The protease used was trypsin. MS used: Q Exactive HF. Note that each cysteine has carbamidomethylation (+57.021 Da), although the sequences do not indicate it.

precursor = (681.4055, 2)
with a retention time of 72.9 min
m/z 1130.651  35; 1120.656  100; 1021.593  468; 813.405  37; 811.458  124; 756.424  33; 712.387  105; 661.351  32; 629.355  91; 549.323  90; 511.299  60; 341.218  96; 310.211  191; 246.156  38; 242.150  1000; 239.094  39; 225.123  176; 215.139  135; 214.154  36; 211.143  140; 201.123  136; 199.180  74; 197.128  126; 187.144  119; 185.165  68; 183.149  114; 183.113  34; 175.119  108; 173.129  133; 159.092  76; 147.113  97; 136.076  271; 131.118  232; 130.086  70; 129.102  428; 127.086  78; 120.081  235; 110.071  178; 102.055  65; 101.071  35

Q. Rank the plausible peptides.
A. LQVPLVYSTLTK - 99%

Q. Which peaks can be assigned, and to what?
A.
y1 147.113
y5 549.323
y6 712.387
y7 811.458
y9 1021.593
y9(2+) 511.299
y10 1120.656
b2 242.150
b3 341.218
y1-H2O 129.102
y1-NH3 130.086
b2-NH3 225.123
a2 214.154
int(PL-CO) 183.149
int(TL-CO) 187.144
int(VP) 197.128
int(PL) 211.143
int(TL) 215.139
int(VPL) 310.211
int(PLVYST) 661.351
Q immonium 101.071
Y immonium 136.076

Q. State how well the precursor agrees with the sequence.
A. Calc. m/z 681.4056, error -0.1 ppm.

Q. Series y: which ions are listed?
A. y1, y5, y6, y7, y9 and y10.

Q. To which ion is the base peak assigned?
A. The identity of the m/z 242.150 peak is b2: the first 2 residues (LQ), charge 1+.

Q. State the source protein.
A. Peptidase C14 caspase domain-containing protein (DPMN_182361, A0A9D4I2I5), residues 294 to 305.